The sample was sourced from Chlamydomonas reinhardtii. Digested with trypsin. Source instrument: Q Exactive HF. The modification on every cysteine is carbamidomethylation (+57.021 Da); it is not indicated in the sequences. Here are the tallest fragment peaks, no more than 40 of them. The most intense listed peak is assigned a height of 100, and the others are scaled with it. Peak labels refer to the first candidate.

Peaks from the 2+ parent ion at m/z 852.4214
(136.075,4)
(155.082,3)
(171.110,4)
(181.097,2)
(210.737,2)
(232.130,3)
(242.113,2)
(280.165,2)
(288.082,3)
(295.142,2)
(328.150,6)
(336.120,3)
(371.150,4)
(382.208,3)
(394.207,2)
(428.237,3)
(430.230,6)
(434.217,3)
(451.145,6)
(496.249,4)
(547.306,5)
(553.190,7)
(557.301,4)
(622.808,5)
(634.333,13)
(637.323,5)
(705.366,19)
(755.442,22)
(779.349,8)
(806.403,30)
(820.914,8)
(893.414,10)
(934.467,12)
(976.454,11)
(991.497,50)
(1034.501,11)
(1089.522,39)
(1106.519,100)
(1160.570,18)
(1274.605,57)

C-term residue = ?
N, asparagine.

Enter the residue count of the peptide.
Number of residues: 16.

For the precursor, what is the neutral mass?
The m/z less the proton mass (1.00728), all multiplied by 2, is 1702.828 Da.

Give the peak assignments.
b_2	155.082
y_2	232.130
b_4	382.208
y_4	430.230
b_5	496.249
b_9	976.454
b_10	1089.522
b_11	1160.570
b_12	1274.605

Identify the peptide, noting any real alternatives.
GPVQNLDDHLANPTVN [0.99]

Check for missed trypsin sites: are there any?
None were missed.

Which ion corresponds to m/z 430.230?
The annotation at m/z 430.230 is y_4, which stands for the last 4 residues (PTVN), charge 1+.